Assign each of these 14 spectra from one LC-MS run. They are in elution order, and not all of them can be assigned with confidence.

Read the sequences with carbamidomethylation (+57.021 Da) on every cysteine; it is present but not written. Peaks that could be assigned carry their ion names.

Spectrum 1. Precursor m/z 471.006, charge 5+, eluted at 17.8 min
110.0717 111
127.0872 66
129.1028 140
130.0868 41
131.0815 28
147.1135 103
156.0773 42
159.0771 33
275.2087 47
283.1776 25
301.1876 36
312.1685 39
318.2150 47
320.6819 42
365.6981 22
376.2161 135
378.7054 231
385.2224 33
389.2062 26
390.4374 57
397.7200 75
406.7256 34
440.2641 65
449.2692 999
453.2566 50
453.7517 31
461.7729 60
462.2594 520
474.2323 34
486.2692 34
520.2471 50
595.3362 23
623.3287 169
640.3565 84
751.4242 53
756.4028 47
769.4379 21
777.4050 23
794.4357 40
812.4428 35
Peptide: no peptide assigned
Precursor neutral mass: 2349.994 Da

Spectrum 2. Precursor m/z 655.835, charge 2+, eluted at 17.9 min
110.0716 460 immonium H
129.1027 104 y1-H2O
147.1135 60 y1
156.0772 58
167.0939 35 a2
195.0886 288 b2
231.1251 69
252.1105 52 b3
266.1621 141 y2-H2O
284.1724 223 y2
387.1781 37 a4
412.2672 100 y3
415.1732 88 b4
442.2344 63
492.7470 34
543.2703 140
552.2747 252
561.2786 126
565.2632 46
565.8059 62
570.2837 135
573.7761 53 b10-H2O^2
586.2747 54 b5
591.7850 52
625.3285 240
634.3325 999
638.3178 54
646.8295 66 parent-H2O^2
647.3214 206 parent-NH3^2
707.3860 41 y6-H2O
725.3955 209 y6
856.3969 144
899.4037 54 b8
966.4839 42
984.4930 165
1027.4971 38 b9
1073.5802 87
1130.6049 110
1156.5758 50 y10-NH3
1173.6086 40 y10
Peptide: HGGYK[Carbamyl]PTDKHK - probable
Molecular formula: C57H87N19O17; Calculated monoisotopic mass: 1309.6527 Da; Matched intensity: 45%; Precursor neutral mass: 1309.655 Da

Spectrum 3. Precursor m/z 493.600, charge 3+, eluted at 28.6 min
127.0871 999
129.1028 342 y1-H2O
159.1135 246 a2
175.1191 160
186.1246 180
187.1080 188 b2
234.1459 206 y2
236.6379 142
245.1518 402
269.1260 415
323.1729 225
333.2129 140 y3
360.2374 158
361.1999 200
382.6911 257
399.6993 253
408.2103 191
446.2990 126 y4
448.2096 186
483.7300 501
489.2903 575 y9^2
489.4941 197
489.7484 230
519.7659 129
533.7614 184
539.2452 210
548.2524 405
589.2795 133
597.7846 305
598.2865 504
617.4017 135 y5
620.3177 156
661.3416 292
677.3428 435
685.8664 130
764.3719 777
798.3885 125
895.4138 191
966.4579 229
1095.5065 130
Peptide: VSSGGGGSSSVK[Carbamyl]IVSK - uncertain
Precursor neutral mass: 1477.778 Da

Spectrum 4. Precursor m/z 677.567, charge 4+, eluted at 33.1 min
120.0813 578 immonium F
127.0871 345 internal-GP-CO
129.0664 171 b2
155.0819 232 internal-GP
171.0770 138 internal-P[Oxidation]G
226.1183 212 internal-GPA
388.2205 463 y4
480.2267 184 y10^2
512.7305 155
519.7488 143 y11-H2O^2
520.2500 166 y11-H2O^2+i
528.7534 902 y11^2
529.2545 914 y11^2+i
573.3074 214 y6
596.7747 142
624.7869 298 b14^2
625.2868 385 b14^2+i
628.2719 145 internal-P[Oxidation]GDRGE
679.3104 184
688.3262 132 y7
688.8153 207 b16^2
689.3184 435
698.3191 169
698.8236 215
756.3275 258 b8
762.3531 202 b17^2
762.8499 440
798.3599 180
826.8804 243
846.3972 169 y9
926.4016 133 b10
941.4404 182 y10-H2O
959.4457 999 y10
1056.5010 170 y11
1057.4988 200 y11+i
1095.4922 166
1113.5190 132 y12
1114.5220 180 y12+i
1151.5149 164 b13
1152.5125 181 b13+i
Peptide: GAP[Oxidation]GDRGEP[Oxidation]GPAGPAGFAGPP[Oxidation]GTDGQP[Oxidation]GAK - outside chance
Precursor neutral mass: 2706.239 Da

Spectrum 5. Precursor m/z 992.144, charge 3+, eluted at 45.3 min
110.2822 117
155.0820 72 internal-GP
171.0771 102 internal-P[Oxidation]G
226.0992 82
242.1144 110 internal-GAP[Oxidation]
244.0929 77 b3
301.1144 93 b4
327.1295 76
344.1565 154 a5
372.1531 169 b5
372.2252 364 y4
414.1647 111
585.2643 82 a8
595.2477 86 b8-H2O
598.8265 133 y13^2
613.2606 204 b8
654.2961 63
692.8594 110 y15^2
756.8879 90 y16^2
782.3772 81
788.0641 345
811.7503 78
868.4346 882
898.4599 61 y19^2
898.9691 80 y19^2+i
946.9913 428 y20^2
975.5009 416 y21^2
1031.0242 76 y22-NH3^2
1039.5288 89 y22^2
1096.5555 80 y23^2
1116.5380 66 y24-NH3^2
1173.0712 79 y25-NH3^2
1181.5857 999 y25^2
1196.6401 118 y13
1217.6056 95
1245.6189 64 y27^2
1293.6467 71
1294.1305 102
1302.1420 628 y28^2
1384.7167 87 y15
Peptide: GDAGAP[Oxidation]GAP[Oxidation]GNQGPP[Oxidation]GLQGMP[Oxidation]GERGAAGLPGAK - uncertain
Precursor neutral mass: 2973.410 Da

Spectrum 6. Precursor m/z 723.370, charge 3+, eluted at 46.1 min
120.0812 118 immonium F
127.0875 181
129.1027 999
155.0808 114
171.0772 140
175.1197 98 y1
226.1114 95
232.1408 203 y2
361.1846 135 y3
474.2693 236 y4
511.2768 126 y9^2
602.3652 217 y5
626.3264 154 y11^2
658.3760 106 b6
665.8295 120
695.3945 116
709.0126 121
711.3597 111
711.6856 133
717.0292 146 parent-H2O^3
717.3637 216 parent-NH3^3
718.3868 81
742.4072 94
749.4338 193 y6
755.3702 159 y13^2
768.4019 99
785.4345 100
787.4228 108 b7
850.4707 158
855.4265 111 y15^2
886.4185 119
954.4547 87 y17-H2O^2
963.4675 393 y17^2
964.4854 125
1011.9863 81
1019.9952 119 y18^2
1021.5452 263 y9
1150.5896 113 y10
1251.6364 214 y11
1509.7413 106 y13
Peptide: KLSETVEETEGNTFKLEGR isolated at M+1 - secure
Molecular formula: C92H151N25O35; Calculated monoisotopic mass: 2166.0804 Da; Matched intensity: 55%; Precursor neutral mass: 2167.088 Da (M+1 peak)

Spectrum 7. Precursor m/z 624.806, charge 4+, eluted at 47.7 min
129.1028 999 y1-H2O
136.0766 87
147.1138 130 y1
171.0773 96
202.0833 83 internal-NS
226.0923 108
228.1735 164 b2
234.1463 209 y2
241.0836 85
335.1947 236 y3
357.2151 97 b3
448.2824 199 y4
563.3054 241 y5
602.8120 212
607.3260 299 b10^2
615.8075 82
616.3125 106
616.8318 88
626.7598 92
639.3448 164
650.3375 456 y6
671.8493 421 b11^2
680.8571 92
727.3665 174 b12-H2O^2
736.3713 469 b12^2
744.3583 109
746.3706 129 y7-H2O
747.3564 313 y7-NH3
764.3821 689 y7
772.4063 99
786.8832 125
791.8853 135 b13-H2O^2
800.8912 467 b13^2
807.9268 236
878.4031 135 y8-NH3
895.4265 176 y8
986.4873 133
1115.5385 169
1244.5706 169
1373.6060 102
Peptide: VKELTERLEDEEEMNSDLTSK isolated at M+1 - secure
Molecular formula: C102H171N27O43S; Calculated monoisotopic mass: 2494.1745 Da; Matched intensity: 73%; Precursor neutral mass: 2495.195 Da (M+1 peak)

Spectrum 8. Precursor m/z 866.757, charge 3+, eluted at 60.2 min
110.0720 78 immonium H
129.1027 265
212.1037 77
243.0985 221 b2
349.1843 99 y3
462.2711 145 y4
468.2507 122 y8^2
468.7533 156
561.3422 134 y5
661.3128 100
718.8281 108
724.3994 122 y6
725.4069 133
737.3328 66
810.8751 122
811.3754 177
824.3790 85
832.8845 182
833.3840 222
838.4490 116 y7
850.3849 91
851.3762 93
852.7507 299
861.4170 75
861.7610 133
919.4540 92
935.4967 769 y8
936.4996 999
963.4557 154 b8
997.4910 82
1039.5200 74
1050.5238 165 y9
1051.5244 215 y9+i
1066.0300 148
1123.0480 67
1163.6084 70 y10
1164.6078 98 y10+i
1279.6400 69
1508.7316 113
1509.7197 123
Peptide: [Delta:H(2)C(2)]-TDLNHENLKGGDDLDPNYVLSSR - probable
Calculated monoisotopic mass: 2597.2358 Da; Matched intensity: 38%; Precursor neutral mass: 2597.249 Da

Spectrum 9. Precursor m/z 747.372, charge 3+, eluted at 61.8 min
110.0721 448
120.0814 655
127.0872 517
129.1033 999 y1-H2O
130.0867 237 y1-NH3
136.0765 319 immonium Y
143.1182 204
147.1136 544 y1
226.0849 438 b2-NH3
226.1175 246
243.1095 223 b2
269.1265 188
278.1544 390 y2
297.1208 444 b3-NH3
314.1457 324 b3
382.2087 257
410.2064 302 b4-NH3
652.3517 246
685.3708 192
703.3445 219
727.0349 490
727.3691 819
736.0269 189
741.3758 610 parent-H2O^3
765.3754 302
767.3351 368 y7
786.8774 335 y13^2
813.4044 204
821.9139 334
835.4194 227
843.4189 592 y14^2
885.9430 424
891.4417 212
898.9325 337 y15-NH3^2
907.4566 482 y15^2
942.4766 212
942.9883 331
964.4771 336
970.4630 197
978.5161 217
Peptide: QNALQLSDRLYK[Carbamyl]SSGEEMK - outside chance
Precursor neutral mass: 2239.094 Da

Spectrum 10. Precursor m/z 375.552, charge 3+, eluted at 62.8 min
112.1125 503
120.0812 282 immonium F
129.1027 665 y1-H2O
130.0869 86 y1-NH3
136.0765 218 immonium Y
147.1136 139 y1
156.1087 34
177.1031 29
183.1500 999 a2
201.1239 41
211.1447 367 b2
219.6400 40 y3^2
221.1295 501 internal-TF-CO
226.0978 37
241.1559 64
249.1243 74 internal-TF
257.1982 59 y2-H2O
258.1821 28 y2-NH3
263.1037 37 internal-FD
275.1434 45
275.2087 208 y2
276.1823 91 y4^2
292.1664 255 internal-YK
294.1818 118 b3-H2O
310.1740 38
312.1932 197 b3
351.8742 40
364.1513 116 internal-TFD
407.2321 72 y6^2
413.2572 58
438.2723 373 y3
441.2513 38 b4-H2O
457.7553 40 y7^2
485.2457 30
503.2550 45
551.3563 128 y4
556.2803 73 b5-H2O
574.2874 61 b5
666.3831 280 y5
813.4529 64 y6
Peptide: [Delta:H(2)C(2)]-ALTFDIYKK - probable
Calculated monoisotopic mass: 1123.6277 Da; Matched intensity: 85%; Precursor neutral mass: 1123.634 Da

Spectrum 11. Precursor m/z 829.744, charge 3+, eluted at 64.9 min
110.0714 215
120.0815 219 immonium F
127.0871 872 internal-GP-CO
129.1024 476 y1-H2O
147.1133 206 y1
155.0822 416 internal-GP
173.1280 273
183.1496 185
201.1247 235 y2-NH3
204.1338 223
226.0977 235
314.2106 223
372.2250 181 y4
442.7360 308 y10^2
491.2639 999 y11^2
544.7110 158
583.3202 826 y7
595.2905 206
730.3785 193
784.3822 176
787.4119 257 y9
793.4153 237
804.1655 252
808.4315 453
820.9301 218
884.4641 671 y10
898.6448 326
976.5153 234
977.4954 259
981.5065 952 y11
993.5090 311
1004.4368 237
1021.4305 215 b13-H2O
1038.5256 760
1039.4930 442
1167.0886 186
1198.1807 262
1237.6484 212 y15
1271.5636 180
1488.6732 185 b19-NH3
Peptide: GADGSNGPTGPAGPIGAAGPPGFPGGPGAK isolated at M+1 - favoured or GADGSN[Deamidated]GPTGPAGPIGAAGPPGFPGGPGAK - outside chance
Precursor neutral mass: 2486.210 Da (M+1 peak)

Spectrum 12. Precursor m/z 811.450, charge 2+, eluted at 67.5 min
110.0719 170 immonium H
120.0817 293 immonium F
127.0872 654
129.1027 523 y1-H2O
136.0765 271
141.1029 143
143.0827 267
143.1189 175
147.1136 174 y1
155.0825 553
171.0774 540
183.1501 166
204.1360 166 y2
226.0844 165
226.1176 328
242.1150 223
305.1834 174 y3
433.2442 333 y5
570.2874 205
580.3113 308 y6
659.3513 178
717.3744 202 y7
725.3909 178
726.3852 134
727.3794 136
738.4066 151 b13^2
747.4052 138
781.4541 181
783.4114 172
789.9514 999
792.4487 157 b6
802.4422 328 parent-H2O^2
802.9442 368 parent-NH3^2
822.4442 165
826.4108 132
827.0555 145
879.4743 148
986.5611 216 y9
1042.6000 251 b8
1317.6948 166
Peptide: [Carbamyl]-FGKFIRIHFGATGK - uncertain or FGK[Carbamyl]FIRIHFGATGK - uncertain
Precursor neutral mass: 1620.885 Da

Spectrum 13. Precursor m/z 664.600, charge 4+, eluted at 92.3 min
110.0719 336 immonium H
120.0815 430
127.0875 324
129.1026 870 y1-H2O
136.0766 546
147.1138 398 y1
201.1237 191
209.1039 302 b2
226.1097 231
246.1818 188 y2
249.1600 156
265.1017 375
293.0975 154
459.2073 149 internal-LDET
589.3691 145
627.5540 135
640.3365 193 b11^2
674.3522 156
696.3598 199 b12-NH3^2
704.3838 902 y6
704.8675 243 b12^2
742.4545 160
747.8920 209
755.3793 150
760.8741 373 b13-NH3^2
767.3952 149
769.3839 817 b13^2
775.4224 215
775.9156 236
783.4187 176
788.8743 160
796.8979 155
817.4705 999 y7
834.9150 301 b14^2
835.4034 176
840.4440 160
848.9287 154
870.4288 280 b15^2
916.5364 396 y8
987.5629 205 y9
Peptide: HATENKVK[Carbamyl]NLTEEMAVLDETIVK - outside chance or HATENK[Carbamyl]VKNLTEEMAVLDETIVK - outside chance
Precursor neutral mass: 2654.371 Da

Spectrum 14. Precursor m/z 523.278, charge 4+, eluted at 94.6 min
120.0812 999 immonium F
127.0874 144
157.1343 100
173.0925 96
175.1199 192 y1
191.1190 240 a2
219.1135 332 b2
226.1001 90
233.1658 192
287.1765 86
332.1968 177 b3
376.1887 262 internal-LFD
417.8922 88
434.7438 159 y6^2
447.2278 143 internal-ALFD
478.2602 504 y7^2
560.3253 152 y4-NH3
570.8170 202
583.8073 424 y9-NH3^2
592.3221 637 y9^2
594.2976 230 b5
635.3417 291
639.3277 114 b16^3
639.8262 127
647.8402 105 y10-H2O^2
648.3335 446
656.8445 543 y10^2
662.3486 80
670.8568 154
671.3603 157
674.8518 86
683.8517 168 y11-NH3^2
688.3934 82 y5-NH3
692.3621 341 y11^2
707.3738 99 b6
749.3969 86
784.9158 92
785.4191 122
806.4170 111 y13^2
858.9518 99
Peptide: FALFDLAEGK[Carbamyl]SYQFRVR - probable
Molecular formula: C97H144N26O26; Calculated monoisotopic mass: 2089.0745 Da; Matched intensity: 69%; Precursor neutral mass: 2089.083 Da

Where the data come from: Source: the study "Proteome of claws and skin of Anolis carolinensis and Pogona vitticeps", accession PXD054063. Organisms in this study: Anolis carolinensis and Pogona vitticeps. Tissue lysed in urea/thiourea/CHAPSO/DTT at 70 °C, homogenized, reduced, alkylated, SP3 bead cleanup, trypsin/LysC digestion, SPE; nano-LC Ultimate 3000 with Orbitrap Exploris 480 and FAIMS. Conditions of this sample: material: back skin. Proteolytic enzyme: trypsin. Spectra were acquired by HCD fragmentation; the instrument was Orbitrap Exploris 480.